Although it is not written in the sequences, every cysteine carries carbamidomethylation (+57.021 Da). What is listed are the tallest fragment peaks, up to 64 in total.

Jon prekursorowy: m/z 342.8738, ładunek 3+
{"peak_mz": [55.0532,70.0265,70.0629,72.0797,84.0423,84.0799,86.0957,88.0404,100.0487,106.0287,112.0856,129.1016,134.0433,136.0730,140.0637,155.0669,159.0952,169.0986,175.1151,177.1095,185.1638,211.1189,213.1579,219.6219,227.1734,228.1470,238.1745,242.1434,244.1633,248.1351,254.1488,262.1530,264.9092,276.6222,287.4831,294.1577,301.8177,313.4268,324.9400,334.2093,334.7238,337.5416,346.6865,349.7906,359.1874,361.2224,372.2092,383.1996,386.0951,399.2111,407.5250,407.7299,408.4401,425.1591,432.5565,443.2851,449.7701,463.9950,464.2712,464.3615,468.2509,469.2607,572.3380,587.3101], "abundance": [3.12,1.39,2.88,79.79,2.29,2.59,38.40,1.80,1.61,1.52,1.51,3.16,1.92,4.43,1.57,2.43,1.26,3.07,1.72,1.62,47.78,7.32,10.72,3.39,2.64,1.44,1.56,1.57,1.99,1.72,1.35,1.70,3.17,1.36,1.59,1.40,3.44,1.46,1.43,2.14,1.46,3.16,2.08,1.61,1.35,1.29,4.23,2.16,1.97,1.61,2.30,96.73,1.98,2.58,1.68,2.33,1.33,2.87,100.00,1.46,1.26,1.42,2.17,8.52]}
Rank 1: VLARPEVSR (0.98)
Modifications: none
Chemical formula: C44H79N15O13
Theoretical neutral mass: 1025.5982 Da
Share of listed intensity explained: 79%
Backbone bonds with an ion: 6 of 8
Source protein: Prohibitin (L484_017655, W9S8G3)
Protein positions: 99-107
Precursor neutral mass: 1025.600 Da
Fragment annotation: 70.0629 imm(P) | 72.0797 imm(V) | 86.0957 imm(L/I) | 112.0856 imm(R-NH3) | 185.1638 a2 | 213.1579 b2 | 262.1530 y2 | 294.1577 y5^2 | 361.2224 y3 | 372.2092 y6^2 | 383.1996 int RPE | 399.2111 y7-NH3^2 | 407.7299 y7^2 | 464.2712 y8^2 | 587.3101 y5

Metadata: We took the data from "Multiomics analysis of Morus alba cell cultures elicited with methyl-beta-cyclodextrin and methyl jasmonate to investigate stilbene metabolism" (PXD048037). The sample analysed here came from Morus alba. Recorded for this sample: material: suspension culture cells; extract: total protein, phenol extraction, tryptic digest. The peptides result from digestion with trypsin. Recorded with CID fragmentation (instrument: 6550 iFunnel Q-TOF LC/MS).